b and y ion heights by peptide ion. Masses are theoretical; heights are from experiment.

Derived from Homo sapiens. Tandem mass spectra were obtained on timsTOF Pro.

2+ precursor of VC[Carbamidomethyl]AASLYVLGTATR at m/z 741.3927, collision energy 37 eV
260.106 <75> b2
331.143 <46> b3
347.204 <38> y3
402.181 <88> b4
448.251 <89> y4
489.213 <99> b5
505.273 <52> y5
602.297 <20> b6
618.357 <70> y6
717.425 <33> y7
765.360 <66> b7
864.428 <20> b8
880.489 <100> y8
993.573 <34> y9
1080.605 <40> y10
1151.642 <37> y11
1222.679 <29> y12

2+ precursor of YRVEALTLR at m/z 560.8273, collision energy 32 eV
288.203 <30> y2
320.172 <23> b2
389.251 <84> y3
419.240 <46> b3
502.335 <33> y4
548.283 <21> b4
573.372 <43> y5
619.320 <38> b5
702.414 <91> y6
732.404 <50> b6
801.483 <100> y7
833.452 <64> b7
946.536 <34> b8

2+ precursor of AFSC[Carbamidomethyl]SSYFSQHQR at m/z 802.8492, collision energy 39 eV
303.178 <64> y2
306.145 <30> b3
466.175 <51> b4
568.295 <77> y4
655.327 <100> y5
802.395 <26> y6
803.303 <44> b7
965.459 <64> y7
1052.491 <12> y8
1299.553 <43> y10

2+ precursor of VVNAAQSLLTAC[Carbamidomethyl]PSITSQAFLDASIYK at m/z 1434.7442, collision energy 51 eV
310.176 <81> y2
313.187 <33> b3
384.224 <63> b4
423.260 <87> y3
455.261 <44> b5
510.292 <100> y4
581.329 <58> y5
583.320 <69> b6
670.352 <76> b7
696.356 <83> y6
783.436 <66> b8
809.440 <58> y7
896.520 <55> b9
956.509 <37> y8
997.568 <64> b10
1068.605 <60> b11
1155.604 <26> y10
1228.635 <52> b12
1242.636 <11> y11
1343.684 <47> y12
1456.768 <57> y13
1626.852 <67> b16
1640.853 <46> y15

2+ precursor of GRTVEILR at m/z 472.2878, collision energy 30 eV
214.130 <6> b2
288.203 <17> y2
401.287 <33> y3
414.246 <10> b4
530.330 <32> y4
543.289 <100> b5
629.398 <7> y5
656.373 <76> b6
730.446 <84> y6
769.457 <39> b7
886.547 <3> y7

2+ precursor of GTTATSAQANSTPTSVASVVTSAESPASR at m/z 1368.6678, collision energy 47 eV
331.161 <27> b4
430.241 <40> y4
432.209 <16> b5
517.273 <100> y5
519.241 <40> b6
590.278 <37> b7
646.315 <9> y6
717.353 <21> y7
718.337 <8> b8
789.374 <38> b9
804.385 <37> y8
903.417 <20> b10
905.432 <19> y9
1004.501 <26> y10
1091.496 <16> b12
1103.569 <21> y11
1188.549 <51> b13
1190.601 <8> y12
1261.638 <40> y13
1475.697 <8> b16
1645.839 <15> y17

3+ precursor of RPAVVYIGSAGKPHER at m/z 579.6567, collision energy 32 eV
304.162 <13> y2
325.198 <1> b3
333.688 <9> y5++
343.703 <7> b6++
362.198 <23> y6++
397.717 <7> y7++
400.245 <13> b7++
424.267 <15> b4
428.756 <17> b8++
441.220 <15> y3
441.233 <6> y8++
469.744 <5> y9++
523.335 <68> b5
526.286 <9> y10++
538.273 <100> y4
607.817 <5> y11++
648.875 <6> b13++
657.352 <8> y12++
666.368 <26> y5
686.398 <71> b6
717.404 <7> b14++
723.390 <49> y6
742.404 <8> y14++
781.926 <6> b15++
790.931 <9> y15++
794.427 <6> y7
799.482 <18> b7
856.504 <20> b8
881.459 <16> y8
938.480 <27> y9
943.536 <6> b9
1014.573 <15> b10
1051.564 <4> y10
1071.595 <5> b11
1199.690 <2> b12
1313.696 <1> y12

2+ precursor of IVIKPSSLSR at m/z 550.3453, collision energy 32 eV
375.235 <8> y3
462.267 <19> y4
549.299 <6> y5
646.352 <100> y6
774.447 <67> y7
887.531 <26> y8
986.599 <13> y9

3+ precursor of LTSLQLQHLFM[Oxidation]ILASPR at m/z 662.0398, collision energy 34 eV
215.139 <77> b2
272.166 <49> y5++
272.172 <55> y2
359.204 <43> y3
402.226 <78> y7++
415.255 <45> b4
430.241 <92> y4
543.314 <62> b5
543.325 <100> y5
591.338 <44> b10++
600.832 <49> y10++
656.398 <45> b6
656.409 <50> y6
664.855 <59> b11++
664.861 <54> y11++
721.403 <40> y12++
777.939 <59> b13++
784.456 <21> b7
785.432 <50> y13++
803.444 <38> y7
841.974 <50> y14++
885.490 <43> y15++
921.515 <79> b8
936.014 <57> y16++
950.513 <64> y8
1034.599 <37> b9
1200.656 <27> y10
1328.703 <44> b11

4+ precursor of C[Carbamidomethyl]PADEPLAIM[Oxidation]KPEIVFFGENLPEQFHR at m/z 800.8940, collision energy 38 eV
312.178 <20> y2
329.128 <3> b3
407.204 <30> y6++
444.155 <21> b4
459.246 <15> y3
463.746 <13> y7++
573.197 <35> b5
585.289 <12> y9++
587.305 <14> y4
613.799 <13> y10++
670.250 <3> b6
670.323 <16> b12++
687.333 <15> y11++
716.347 <24> y5
734.844 <17> b13++
783.334 <12> b7
791.386 <24> b14++
813.400 <100> y6
840.920 <13> b15++
854.371 <13> b8
866.944 <13> y14++
914.455 <10> b16++
926.484 <8> y7
967.455 <18> b9
979.992 <13> y16++
1016.500 <8> b18++
1040.527 <6> y8
1081.021 <18> b19++
1114.491 <11> b10
1138.042 <19> b20++
1169.570 <17> y9
1194.584 <4> b21++
1209.617 <15> y20++
1226.591 <15> y10
1242.586 <6> b11
1520.728 <12> y12

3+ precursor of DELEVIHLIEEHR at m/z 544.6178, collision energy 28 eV
245.077 <59> b2
312.178 <63> y2
358.161 <19> b3
441.220 <33> y3
467.249 <62> y7++
487.203 <18> b4
523.791 <35> y8++
570.263 <96> y4
573.325 <55> y9++
586.272 <17> b5
637.846 <100> y10++
683.347 <80> y5
694.388 <96> y11++
729.367 <9> b12++
758.910 <19> y12++
796.431 <50> y6
836.415 <11> b7
933.490 <28> y7
949.499 <18> b8
1046.574 <20> y8
1145.643 <19> y9
1191.626 <12> b10
1274.685 <4> y10

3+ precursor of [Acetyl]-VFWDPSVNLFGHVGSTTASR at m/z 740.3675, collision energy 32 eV
262.151 <27> y2
289.155 <29> b2
333.188 <49> y3
475.234 <38> b3
535.283 <9> y5
590.261 <36> b4
622.315 <20> y6
673.844 <36> y13++
679.337 <30> y7
723.378 <46> y14++
766.894 <67> y15++
778.405 <55> y8
815.421 <80> y16++
872.934 <100> y17++
873.414 <70> b7
965.974 <53> y18++
972.486 <33> y10
1039.508 <30> y19++
1119.554 <36> y11